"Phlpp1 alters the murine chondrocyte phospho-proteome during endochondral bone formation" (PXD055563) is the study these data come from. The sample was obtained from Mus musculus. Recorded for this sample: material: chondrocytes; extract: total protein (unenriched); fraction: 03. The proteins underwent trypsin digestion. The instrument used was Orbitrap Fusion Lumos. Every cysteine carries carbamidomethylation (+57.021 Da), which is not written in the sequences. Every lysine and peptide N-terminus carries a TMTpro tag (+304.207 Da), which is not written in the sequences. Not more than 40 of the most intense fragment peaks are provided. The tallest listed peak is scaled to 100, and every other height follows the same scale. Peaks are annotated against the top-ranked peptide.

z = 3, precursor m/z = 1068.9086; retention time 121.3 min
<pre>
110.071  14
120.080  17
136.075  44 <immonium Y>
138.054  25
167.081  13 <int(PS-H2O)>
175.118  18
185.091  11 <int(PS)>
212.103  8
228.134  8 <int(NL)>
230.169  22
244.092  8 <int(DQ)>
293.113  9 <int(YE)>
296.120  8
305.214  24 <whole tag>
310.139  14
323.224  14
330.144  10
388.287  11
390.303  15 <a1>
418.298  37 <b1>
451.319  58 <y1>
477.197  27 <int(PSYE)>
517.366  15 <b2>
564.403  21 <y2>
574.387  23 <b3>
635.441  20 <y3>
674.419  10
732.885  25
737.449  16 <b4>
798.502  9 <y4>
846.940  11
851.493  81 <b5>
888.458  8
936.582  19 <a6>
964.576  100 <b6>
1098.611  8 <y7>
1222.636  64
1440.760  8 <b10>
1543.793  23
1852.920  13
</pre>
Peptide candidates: {"IVGYNLPSYEYLYNLGDQYALK": "almost certain, 99%"}
Modifications: only the fixed ones
Error: -0.0 ppm
Share of listed intensity explained: 64%
Observed mass: 3203.704 Da
Termini: one end was not made by the enzyme
Residues the ladder does not order: P7-E10, Y11-L15, G16-Q18